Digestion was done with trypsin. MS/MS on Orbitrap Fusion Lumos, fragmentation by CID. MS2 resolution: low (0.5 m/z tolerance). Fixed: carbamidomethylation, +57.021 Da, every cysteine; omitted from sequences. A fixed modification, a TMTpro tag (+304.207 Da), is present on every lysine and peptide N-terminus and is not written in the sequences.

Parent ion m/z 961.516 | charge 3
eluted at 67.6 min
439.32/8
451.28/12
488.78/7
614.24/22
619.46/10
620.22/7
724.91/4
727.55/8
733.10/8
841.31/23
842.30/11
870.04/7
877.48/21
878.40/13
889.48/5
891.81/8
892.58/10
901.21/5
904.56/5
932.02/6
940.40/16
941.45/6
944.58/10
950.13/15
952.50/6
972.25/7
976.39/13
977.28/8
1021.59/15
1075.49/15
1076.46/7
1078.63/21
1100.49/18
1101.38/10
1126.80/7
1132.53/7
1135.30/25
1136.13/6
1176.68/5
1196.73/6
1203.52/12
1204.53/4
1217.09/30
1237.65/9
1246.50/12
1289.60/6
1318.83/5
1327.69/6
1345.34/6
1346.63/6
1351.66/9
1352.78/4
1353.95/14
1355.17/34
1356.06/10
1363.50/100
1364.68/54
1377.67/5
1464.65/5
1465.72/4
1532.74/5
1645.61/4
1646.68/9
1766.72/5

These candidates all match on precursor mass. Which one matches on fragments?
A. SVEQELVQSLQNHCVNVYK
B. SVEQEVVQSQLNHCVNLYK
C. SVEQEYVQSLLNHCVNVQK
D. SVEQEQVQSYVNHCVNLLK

Choose B, SVEQEVVQSQLNHCVNLYK. Matched b and y ions per candidate: 11 for A, 27 for B, 9 for C and 7 for D.

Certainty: 99%
Peaks accounted for:
m/z 439.32: b5++
m/z 451.28: y1
m/z 614.24: y2
m/z 619.46: y7++
m/z 733.10: y9++
m/z 841.31: y4
m/z 842.30: y4 13C
m/z 877.48: b5
m/z 878.40: b5 13C
m/z 891.81: b13++
m/z 904.56: y12++
m/z 940.40: y5
m/z 941.45: y5 13C
m/z 976.39: b6
m/z 977.28: b6 13C
m/z 1021.59: b15++
m/z 1075.49: b7
m/z 1076.46: b7 13C
m/z 1078.63: b16++
m/z 1100.49: y6
m/z 1101.38: y6 13C
m/z 1135.30: b17++
m/z 1196.73: y17++
m/z 1203.52: b8
m/z 1204.53: b8 13C
m/z 1217.09: b18++
m/z 1237.65: y7 or y18-NH3++
m/z 1246.50: y18++
m/z 1351.66: y8
m/z 1352.78: y8 13C
m/z 1464.65: y9
m/z 1465.72: y9 13C
m/z 1645.61: b12